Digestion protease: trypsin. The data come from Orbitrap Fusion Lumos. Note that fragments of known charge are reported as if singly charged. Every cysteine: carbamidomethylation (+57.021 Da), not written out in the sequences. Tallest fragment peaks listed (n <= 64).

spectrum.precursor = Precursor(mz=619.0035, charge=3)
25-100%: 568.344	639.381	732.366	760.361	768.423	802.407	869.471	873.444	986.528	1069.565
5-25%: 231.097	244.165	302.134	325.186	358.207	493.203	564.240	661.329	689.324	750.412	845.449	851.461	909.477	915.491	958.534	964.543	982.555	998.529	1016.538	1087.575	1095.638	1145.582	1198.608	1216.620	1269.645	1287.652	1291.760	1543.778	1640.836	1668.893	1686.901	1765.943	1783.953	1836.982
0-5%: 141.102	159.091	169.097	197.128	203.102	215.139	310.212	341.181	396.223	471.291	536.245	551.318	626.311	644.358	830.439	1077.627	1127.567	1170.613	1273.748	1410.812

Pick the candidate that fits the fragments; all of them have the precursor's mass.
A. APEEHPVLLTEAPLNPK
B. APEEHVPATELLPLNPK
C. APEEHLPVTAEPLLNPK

The peptide is APEEHPVLLTEAPLNPK (A). b and y ions matched in the spectrum: 20 for A, 12 for B and 10 for C.

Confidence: 99%
Annotation: y5 (568.344), b8 (873.444), y8 (869.471), y6 (639.381), y7 (768.423), b9 (986.528), b7 (760.361), a7 (732.366), b10-H2O (1069.565), y16-H2O (1765.943), y9 (982.555), b11 (1216.620), b5 (564.240), b10 (1087.575), internal PEEHPV (689.324), y16 (1783.953), y10 (1095.638), b11-H2O (1198.608), a8 (845.449), internal PLN (325.186), y2 (244.165), y15 (1686.901), internal TE (231.097), y15-H2O (1668.893), b12 (1287.652), a9 (958.534), y3 (358.207), y12 (1291.760), internal PEEH (493.203), y7-H2O (750.412), b12-H2O (1269.645), y8-H2O (851.461), internal TEA (302.134), y9-H2O (964.543), y10-H2O (1077.627), internal PVL (310.212), a2 (141.102), b2 (169.097), internal TE-CO (203.102), internal APLN (396.223), internal PV (197.128), y4 (471.291), y3-NH3 (341.181), a5 (536.245), y5-NH3 (551.318), y12-H2O (1273.748), y13-H2O (1410.812), internal LT (215.139)